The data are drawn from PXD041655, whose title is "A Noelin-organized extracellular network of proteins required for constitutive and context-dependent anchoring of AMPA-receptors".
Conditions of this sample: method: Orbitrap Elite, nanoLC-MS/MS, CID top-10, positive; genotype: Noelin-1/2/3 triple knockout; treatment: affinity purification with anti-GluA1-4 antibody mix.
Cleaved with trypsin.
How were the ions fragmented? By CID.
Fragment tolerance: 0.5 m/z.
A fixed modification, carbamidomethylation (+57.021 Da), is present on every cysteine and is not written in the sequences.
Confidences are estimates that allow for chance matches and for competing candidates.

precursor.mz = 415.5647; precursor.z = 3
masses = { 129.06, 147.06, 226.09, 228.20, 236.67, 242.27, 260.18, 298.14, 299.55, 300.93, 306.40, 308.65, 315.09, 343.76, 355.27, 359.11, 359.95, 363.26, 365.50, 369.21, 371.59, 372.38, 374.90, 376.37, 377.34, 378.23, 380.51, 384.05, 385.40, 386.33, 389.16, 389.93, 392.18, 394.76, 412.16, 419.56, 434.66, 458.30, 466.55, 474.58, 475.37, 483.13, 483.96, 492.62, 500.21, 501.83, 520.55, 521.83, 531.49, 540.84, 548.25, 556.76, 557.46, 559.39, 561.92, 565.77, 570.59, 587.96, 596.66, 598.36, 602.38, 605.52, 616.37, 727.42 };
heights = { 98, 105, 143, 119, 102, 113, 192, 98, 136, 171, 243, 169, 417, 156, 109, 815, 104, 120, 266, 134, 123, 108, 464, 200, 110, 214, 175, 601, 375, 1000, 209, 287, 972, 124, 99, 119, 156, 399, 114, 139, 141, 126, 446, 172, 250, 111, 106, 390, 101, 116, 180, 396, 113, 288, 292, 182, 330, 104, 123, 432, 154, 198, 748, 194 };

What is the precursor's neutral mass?
1243.672 Da [(m/z − 1.00728) × 3].

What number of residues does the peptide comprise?
11 residues.

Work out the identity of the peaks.
147.06: y1
260.18: y2
359.11: y3
458.30: y4
559.39: y5
616.37: y6
308.65: y6++
501.83: y9++
565.77: y10++
500.21: b4
315.09: b5++
343.76: b6++
129.06: y1-H2O
226.09: b2-NH3
359.95: y3 M+1

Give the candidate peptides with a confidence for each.
NKEQEGTVVLK
Confidence: 99%